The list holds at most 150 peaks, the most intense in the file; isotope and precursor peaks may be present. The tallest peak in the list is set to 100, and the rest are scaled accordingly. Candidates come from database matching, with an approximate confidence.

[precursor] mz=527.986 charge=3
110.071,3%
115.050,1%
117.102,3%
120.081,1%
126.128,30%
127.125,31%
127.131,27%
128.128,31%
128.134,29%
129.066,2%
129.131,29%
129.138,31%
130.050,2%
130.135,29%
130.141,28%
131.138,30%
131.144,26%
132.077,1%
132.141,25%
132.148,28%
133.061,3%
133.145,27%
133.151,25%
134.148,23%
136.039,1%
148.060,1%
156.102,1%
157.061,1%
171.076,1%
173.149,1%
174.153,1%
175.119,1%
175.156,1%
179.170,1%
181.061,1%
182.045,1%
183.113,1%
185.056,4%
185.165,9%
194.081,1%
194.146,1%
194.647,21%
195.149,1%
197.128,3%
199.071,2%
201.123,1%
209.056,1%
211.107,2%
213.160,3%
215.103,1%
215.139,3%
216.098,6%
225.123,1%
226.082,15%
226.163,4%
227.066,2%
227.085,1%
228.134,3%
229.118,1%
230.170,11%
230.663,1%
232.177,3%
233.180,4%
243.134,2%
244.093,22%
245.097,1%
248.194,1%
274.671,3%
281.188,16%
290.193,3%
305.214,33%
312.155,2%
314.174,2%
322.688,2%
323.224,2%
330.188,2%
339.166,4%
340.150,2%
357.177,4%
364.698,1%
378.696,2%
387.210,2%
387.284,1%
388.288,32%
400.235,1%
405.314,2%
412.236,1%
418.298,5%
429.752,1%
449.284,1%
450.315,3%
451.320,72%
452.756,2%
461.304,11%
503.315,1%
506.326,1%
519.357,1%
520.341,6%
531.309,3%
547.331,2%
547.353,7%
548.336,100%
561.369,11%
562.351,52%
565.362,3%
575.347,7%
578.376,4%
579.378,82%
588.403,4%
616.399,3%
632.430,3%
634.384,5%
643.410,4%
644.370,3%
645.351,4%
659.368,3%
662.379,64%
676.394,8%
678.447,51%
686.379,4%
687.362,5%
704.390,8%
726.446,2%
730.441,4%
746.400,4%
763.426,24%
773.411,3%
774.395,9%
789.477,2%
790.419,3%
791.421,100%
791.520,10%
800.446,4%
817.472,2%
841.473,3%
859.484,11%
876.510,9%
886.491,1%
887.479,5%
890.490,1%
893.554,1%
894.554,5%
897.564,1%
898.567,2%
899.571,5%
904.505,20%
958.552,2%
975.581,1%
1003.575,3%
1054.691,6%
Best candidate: DK[+304.2071]NELVQK[+304.2071] - 99%
Elemental formula: C57[13C]14H122N14[15N]4O21
Calculated monoisotopic mass: 1580.9383 Da
Explained intensity: 81%
Bonds covered: 6 of 7
Species: Rattus norvegicus
Order not shown by the fragments: D1-K2
Annotated peaks: 126.128 reporter ion, 127.125 reporter ion, 127.131 reporter ion, 128.128 reporter ion, 128.134 reporter ion, 129.131 reporter ion, 129.138 reporter ion, 130.135 reporter ion, 130.141 reporter ion, 131.138 reporter ion, 131.144 reporter ion, 132.141 reporter ion, 132.148 reporter ion, 133.145 reporter ion, 133.151 reporter ion, 134.148 reporter ion, 185.165 LV-CO internal, 213.160 LV internal, 215.139 EL-CO internal, 216.098 NE-CO internal, 225.123 EL-H2O internal, 226.082 NE-H2O internal, 226.163 y1++, 227.085 NE-H2O internal M+1, 228.134 VQ internal, 243.134 EL internal, 244.093 NE internal, 245.097 NE internal M+1, 274.671 b2++, 290.193 y2++, 305.214 intact tag, 322.688 b3-H2O++, 339.166 NEL-H2O internal, 357.177 NEL internal, 387.210 b4-H2O++, 451.320 y1, 452.756 b5++, 519.357 K[+304.2071]N-CO internal, 520.341 a2, 531.309 b2-NH3, 547.353 K[+304.2071]N internal, 548.336 b2, 561.369 y2-H2O, 562.351 y2-NH3, 579.378 y2, 634.384 a3, 644.370 b3-H2O, 645.351 b3-NH3, 662.379 b3, 676.394 K[+304.2071]NE internal, 678.447 y3, 763.426 a4, 773.411 b4-H2O, 774.395 b4-NH3, 789.477 K[+304.2071]NEL internal, 791.421 b4, 876.510 a5, 886.491 b5-H2O, 887.479 b5-NH3, 904.505 b5, 975.581 a6, 1003.575 b6

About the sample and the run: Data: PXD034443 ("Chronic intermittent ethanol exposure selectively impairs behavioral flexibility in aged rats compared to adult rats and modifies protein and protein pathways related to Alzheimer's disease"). The sample was taken from Rattus norvegicus. Sample details: material: hippocampus; time: young adult (8 weeks old at start); tmt mix: ethanol gavage and water gavage rats; fraction: 23. The protein sample was treated with trypsin for digestion. Measured on Q Exactive HF.